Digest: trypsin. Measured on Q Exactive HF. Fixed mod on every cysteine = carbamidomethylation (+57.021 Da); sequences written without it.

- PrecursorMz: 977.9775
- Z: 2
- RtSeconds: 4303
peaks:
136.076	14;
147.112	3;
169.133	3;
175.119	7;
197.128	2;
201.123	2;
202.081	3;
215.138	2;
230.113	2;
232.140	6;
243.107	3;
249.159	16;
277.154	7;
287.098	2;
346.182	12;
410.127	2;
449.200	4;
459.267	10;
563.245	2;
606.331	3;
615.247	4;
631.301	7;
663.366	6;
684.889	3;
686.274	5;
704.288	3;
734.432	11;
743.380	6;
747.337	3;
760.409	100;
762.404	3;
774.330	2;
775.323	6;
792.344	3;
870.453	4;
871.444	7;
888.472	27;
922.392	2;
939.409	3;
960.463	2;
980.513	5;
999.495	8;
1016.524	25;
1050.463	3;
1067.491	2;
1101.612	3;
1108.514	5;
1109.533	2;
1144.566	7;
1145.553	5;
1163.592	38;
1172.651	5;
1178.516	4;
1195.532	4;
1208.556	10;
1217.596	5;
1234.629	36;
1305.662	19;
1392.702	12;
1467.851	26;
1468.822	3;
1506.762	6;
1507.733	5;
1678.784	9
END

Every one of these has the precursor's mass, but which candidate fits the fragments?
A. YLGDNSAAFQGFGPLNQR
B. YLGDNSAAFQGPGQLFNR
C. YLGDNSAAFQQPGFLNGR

Answer: C

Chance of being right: 99%
Fragment annotation:
136.076: Imm-Y
175.119: y1
202.081: internal NS
230.113: internal SAA
232.140: y2
249.159: a2
277.154: b2
287.098: internal GDN
346.182: y3
449.200: b4
459.267: y4
563.245: b5
606.331: y5
663.366: y6
704.288: b7-17
743.380: y7-17
760.409: y7
774.330: b8-18
775.323: b8-17
792.344: b8
871.444: y8-17
888.472: y8
922.392: b9-17
939.409: b9
999.495: y9-17
1016.524: y9
1050.463: b10-17
1067.491: b10
1163.592: y10
1178.516: b11-17
1195.532: b11
1217.596: y11-17
1234.629: y11
1305.662: y12
1392.702: y13
1506.762: y14
1678.784: y16